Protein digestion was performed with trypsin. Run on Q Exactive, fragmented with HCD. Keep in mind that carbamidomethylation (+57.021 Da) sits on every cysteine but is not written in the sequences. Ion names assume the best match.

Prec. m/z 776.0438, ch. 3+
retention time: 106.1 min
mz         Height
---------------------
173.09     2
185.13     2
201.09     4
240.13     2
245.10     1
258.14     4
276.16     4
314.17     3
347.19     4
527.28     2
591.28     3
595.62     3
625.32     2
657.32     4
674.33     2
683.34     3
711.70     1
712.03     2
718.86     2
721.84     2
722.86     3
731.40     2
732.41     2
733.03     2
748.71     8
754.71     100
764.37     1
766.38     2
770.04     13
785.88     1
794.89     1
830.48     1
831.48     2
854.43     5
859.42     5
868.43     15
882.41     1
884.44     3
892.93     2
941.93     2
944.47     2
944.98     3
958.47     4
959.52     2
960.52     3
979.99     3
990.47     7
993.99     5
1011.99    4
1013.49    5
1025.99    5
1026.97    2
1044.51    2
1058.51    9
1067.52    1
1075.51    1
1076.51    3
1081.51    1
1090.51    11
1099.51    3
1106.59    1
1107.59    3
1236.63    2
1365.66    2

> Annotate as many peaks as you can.
y2 = 276.16 | y3 = 347.19 | y5 = 591.28 | y8 = 882.41 | y12++ = 657.32 | y13++ = 721.84 | y16++ = 892.93 | y20+++ = 733.03 | b2 = 201.09 | b3 = 314.17 | b8 = 884.44 | b9 = 1013.49 | b13++ = 722.86 | b15++ = 794.89 | b16++ = 868.43 | b18++ = 990.47 | b19++ = 1025.99 | b20++ = 1090.51 | y2-H2O = 258.14 | y5-CH4SO = 527.28 | y12-CH4SO++ = 625.32 | y17-NH3++ = 941.93 | b15-H2O++ = 785.88 | b16-H2O++ = 859.42 | b20-H2O++ = 1081.51 | a2 = 173.09 | prec-CH4SO+++ = 754.71 | prec-H2O+++ = 770.04

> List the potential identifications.
1. EALIDRGEEFAGRGSFPM[Oxidation]AEK: 0.99
Looks chimeric with: IAEEFEVELERGK/2 at m/z 774.90, with b2 = 185.13 | y6 = 731.40 | y7 = 830.48 | y8 = 959.52 | y9 = 1106.59